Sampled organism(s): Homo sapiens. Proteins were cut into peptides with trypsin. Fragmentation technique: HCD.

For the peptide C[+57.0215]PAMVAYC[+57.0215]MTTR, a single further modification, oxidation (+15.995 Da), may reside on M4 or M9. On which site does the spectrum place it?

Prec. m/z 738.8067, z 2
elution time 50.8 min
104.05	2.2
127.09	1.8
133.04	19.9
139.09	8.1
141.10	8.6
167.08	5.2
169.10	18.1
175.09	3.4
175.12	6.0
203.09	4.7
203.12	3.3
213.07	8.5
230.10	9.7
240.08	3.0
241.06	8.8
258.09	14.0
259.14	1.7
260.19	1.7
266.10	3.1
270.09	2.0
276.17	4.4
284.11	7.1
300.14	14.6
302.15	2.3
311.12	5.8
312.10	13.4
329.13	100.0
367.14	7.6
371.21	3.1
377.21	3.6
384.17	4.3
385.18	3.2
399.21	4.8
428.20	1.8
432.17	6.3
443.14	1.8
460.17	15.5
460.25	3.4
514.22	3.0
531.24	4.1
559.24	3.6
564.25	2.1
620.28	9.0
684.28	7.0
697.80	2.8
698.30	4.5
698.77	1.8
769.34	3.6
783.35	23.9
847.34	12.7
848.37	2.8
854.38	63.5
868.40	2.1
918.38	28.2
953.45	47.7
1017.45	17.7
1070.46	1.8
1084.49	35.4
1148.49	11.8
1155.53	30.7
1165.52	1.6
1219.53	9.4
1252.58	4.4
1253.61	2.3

The modified site is M9, giving C[+57.0215]PAMVAYC[+57.0215]M[+15.9949]TTR. Agreement with b4 at 460.17, y7 at 918.38 and y8 at 1017.45 is found for M9 but not for M4.

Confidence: almost certain
Fragment matches: 104.05 (imm. M); 133.04 (a1); 141.10 (int PA-CO); 169.10 (int PA); 175.09 (int AM-CO); 175.12 (y1); 203.09 (int AM); 230.10 (a2); 240.08 (b2-H2O); 258.09 (b2); 259.14 (y2-NH3); 276.17 (y2); 300.14 (int PAM); 302.15 (int AMV); 311.12 (b3-H2O); 329.13 (b3); 377.21 (y3); 399.21 (int PAMV); 432.17 (a4); 460.17 (b4); 460.25 (y4-CH4SO); 531.24 (a5); 559.24 (b5); 620.28 (y5-CH4SO); 684.28 (y5); 783.35 (y6-CH4SO); 847.34 (y6); 854.38 (y7-CH4SO); 918.38 (y7); 953.45 (y8-CH4SO); 1017.45 (y8); 1084.49 (y9-CH4SO); 1148.49 (y9); 1155.53 (y10-CH4SO); 1219.53 (y10); 1252.58 (y11-CH4SO)